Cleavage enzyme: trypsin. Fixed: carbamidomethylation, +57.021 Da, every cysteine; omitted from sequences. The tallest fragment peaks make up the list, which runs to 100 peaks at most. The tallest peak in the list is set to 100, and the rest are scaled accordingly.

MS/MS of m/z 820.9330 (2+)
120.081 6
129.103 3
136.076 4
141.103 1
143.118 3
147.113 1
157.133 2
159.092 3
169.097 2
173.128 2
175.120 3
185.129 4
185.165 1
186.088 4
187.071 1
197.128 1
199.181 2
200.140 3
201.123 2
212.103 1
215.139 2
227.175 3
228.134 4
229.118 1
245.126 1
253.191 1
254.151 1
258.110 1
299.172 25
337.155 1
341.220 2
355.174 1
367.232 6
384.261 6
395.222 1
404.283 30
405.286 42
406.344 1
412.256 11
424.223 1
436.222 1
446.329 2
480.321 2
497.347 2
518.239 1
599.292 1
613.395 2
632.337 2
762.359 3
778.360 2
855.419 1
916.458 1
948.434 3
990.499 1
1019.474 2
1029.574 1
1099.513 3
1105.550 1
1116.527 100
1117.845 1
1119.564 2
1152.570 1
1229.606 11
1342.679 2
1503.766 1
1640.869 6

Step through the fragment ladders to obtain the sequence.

Neutral mass 1639.851 Da (precursor m/z 820.9330, 2+).

y ladder, starting at 19.018 for water plus a proton, read from the C-terminus:
y1 175.120: +156.102 = R
y 599.292: +424.172 = a gap that this step does not resolve
y 762.359: +163.067 = Y
y 948.434: +186.075 = W
y 1019.474: +71.040 = A
y 1116.527: +97.053 = P
y 1229.606: +113.079 = L/I
y 1342.679: +113.073 = L/I
Last y ion to MH+: 298.18 = a gap that this step does not resolve

b series, N-terminal end first, starting from the mass of a proton (1.007):
b2 185.129: +184.122 = a gap (could be A + L/I, in either order)
b3 299.172: +114.043 = N
b4 412.256: +113.084 = L/I

That gives [184.122 Da]NLLPAWY[424.172 Da]R; these steps do not settle the rest. Leu and Ile weigh the same, so both are written L.

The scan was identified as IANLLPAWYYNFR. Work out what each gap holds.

Gap 184.122 -> IA (184.121)
Gap 424.172 -> YNF (424.175)
Total: 1639.851 Da calculated, 1639.851 Da from the precursor.

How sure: confident, 99%
Fragment assignments: 120.08 -> immonium F, 136.08 -> immonium Y, 141.10 -> int. PA-CO, 157.13 -> a2, 159.09 -> immonium W, 169.10 -> int. PA, 175.12 -> y1, 185.13 -> b2, 186.09 -> int. AN, 199.18 -> int. LL-CO, 200.14 -> int. NL-CO, 227.18 -> int. LL, 228.13 -> int. NL, 299.17 -> b3, 341.22 -> int. NLL, 355.17 -> int. PAW, 384.26 -> a4, 412.26 -> b4, 518.24 -> int. PAWY, 599.29 -> y4, 762.36 -> y5, 948.43 -> y6, 1019.47 -> y7, 1099.51 -> y8-NH3, 1116.53 -> y8, 1229.61 -> y9, 1342.68 -> y10, 1640.87 -> p